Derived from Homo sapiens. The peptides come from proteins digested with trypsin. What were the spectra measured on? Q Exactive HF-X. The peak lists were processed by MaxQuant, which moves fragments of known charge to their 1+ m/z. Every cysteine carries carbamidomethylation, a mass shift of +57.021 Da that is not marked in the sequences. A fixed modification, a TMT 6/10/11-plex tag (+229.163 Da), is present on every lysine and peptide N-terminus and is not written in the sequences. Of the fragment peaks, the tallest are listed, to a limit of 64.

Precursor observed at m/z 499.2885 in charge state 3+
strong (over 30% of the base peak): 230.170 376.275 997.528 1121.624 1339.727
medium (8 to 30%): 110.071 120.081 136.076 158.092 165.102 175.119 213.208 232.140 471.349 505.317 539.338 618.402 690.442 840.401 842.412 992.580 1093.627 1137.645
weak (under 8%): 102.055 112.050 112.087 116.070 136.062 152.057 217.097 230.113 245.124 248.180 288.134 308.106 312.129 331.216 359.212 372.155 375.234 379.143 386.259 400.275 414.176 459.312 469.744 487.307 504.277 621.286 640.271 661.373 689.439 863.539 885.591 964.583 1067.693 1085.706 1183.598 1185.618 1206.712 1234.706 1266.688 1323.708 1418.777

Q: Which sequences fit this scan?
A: EFKEEISR (99%)

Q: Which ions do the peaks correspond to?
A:
175.119  y_1
375.234  y_3
504.277  y_4
1137.645  y_7
359.212  b_1
863.539  b_3
992.580  b_4
1121.624  b_5
1234.706  b_6
661.373  b_7^2
158.092  y_1-NH3
245.124  y_2-NH3
331.216  a_1
964.583  a_4
1093.627  a_5
1206.712  a_6
102.055  Imm-E
112.087  Imm-R-NH3
120.081  Imm-F
230.170  intact tag

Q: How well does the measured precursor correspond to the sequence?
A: Calculation gives m/z 499.2889, hence an error of -0.7 ppm.

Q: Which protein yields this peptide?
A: Ubiquilin-4 (UBQLN4, Q9NRR5), residues 36 to 43.